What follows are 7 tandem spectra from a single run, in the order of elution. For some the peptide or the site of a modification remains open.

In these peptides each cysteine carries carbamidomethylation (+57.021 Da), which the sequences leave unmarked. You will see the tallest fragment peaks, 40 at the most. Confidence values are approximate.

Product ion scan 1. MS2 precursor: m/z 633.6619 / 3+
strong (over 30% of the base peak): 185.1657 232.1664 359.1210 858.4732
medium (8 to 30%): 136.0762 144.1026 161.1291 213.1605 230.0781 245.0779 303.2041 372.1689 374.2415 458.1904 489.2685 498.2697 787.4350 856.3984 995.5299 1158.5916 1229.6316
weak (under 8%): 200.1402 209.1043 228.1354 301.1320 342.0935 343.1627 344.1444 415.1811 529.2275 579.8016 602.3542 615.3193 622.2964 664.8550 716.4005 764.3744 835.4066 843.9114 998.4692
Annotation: no assignments
Ranked matches: unidentified
Neutral mass: 1897.964 Da

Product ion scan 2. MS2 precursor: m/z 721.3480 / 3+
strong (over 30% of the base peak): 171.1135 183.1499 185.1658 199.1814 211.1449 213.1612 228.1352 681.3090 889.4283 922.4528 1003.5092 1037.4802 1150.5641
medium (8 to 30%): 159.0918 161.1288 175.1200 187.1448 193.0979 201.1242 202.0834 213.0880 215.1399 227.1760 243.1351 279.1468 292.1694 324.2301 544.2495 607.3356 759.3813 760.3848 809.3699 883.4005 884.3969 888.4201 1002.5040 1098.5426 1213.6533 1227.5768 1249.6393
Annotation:
1037.4802  y9
171.1135  b2
1150.5641  y10
228.1352  b3
922.4528  y8
681.3090  y6
1249.6393  y11
175.1200  y1
809.3699  y7
544.2495  y5
Ranked matches:
  VAGYSNSSFVIDLQHQD[-18.0106]GSR | leaning, 75%
  VAGYSNSSFVIDLQHQDGS[-18.0106]R | doubtful, 10%
Neutral mass: 2161.022 Da

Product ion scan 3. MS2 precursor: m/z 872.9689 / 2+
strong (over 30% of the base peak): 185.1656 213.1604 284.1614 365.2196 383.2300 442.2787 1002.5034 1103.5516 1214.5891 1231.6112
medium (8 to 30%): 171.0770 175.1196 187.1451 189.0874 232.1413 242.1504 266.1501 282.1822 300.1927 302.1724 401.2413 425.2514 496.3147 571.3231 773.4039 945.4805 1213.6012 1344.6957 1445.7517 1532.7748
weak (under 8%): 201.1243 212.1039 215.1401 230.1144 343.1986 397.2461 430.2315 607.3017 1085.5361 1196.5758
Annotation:
442.2787  y4
185.1656  a2
1231.6112  y11
1103.5516  y10
213.1604  b2
1002.5034  y9
383.2300  b4-H2O
284.1614  IST-H2O internal
1214.5891  y11-NH3
1532.7748  y14
1344.6957  y12
945.4805  y8
1213.6012  y11-H2O
571.3231  y5
282.1822  b3-H2O
773.4039  y6
232.1413  y2
401.2413  b4
242.1504  IQ internal
425.2514  y4-NH3
175.1196  y1
187.1451  TI-CO internal
302.1724  IST internal
171.0770  ST-H2O internal
300.1927  b3
1445.7517  y13
496.3147  b5-H2O
189.0874  ST internal
607.3017  y11-H2O++
230.1144  QT internal
343.1986  TIQ internal
201.1243  IS internal
1085.5361  y10-H2O
215.1401  TI internal
212.1039  QT-H2O internal
430.2315  STIQ internal
Ranked matches:
  VISTIQTGATW[+15.9949]EPLGR | fairly confident, 90%
Elemental formula: C77H125N21O25 | Explained intensity: 94% | Bond coverage: 12 of 15 | Neutral mass: 1743.923 Da

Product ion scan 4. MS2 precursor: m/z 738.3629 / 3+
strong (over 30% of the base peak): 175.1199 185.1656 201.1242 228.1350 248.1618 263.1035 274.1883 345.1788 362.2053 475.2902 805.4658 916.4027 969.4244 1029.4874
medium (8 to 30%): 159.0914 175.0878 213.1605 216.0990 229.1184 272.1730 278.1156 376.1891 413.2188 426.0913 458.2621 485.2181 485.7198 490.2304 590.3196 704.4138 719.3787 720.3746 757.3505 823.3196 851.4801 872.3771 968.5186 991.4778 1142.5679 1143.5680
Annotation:
969.4244  y8
1029.4874  b9
916.4027  b8
485.7198  y8++ isotope
485.2181  y8++
376.1891  FDI internal
1143.5680  b10 isotope
413.2188  y3
757.3505  y6
1142.5679  b10
872.3771  y7
Ranked matches:
  NGLTMHFDIIVPDDQTHEK picked at isotope +3 | fairly confident, 90%
Elemental formula: C96H148N26O32S | Explained intensity: 29% | Bond coverage: 7 of 18 | Neutral mass: 2212.067 Da (M+3 peak)

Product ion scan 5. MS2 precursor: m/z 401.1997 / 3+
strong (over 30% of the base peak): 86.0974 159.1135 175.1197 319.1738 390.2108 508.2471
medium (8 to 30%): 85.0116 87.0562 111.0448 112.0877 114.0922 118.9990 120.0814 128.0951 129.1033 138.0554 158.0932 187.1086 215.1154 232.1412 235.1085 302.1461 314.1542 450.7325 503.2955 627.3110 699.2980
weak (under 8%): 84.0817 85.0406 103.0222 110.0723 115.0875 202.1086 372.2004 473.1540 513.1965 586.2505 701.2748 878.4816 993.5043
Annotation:
86.0974  immonium L/I
159.1135  a2
319.1738  y3
390.2108  y4
508.2471  y9++
175.1197  y1
699.2980  b6
158.0932  y1-NH3
120.0814  immonium F
232.1412  y2
503.2955  y5
187.1086  b2
112.0877  immonium R-NH3
302.1461  y3-NH3
215.1154  y2-NH3
513.1965  D[+21.9819]FID internal
372.2004  y4-H2O
878.4816  y8
Ranked matches:
  SVDFIDIASGR + a sodium ion in place of a proton (+21.982 Da) (site open) | fairly confident, 90%
Neutral mass: 1200.577 Da

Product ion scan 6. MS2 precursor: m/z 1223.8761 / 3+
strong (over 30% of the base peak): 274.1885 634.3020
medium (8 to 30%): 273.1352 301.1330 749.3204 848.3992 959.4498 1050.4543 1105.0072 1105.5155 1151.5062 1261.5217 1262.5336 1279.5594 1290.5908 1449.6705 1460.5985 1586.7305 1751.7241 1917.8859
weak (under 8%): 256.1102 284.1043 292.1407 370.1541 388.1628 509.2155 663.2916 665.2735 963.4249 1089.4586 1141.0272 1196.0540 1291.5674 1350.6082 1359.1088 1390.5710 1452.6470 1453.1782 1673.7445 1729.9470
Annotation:
274.1885  y2
634.3020  y5
1449.6705  y13
959.4498  y17++
848.3992  y7
1917.8859  y17
1105.5155  y20++ isotope
273.1352  a2
1460.5985  b12
301.1330  b2
1151.5062  y10
1290.5908  y24++
1586.7305  y14
749.3204  y6
1105.0072  y20++
1279.5594  y11
1262.5336  y11-NH3
1261.5217  b10
1751.7241  b15
1050.4543  y9
1089.4586  b8
665.2735  b5
1673.7445  y15
370.1541  b3-H2O
388.1628  b3
1359.1088  y25++
1196.0540  y22-NH3++
292.1407  PGH internal
963.4249  y8
1350.6082  y25-NH3++
284.1043  b2-NH3
Ranked matches:
  NWSNYTWHGDQAPGHPFSHGLQTSDVDMNDVR picked at isotope +1 | confident, 99%
Elemental formula: C159H222N48O52S | Explained intensity: 90% | Bond coverage: 19 of 31 | Neutral mass: 3668.606 Da (M+1 peak)

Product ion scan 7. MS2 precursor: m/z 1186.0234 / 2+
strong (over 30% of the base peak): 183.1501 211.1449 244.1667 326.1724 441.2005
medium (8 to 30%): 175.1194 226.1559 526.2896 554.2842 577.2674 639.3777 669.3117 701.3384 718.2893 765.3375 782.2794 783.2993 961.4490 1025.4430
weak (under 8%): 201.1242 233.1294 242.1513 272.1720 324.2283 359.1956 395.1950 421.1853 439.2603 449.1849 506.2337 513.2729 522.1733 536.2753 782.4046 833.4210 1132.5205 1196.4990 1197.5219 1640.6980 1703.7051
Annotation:
244.1667  y2
441.2005  PLDD internal
326.1724  PLD internal
183.1501  a2
211.1449  b2
554.2842  b5
226.1559  y2-H2O
1025.4430  y9
961.4490  y9-CH4SO
577.2674  y5
765.3375  y7
526.2896  a5
669.3117  PLDDLN[+0.9840] internal
439.2603  b4
536.2753  b5-H2O
1132.5205  y11-CH4SO
782.4046  b7
506.2337  y4
513.2729  y5-CH4SO
449.1849  PYGM internal
324.2283  b3
1196.4990  y11
359.1956  y3
Ranked matches:
  LPLDDLN[+0.9840]NYDGNPYGMAM[+15.9949]DPK picked at isotope +1 | leaning, 75%
  LPLDDLNN[+0.9840]YDGNPYGMAM[+15.9949]DPK picked at isotope +1 | doubtful, 15%
Neutral mass: 2370.032 Da (M+1 peak)

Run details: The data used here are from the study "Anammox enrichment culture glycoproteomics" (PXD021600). Species listed for the study: Candidatus Kuenenia stuttgartensis and Candidatus Brocadia sapporoensis. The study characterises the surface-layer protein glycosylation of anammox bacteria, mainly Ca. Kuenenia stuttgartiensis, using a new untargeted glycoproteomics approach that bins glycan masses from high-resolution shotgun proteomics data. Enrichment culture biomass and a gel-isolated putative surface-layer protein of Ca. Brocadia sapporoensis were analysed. Conditions of this sample: material: enrichment culture biomass. Proteins were cut into peptides with trypsin. Spectra were acquired by HCD fragmentation; the instrument was Q Exactive.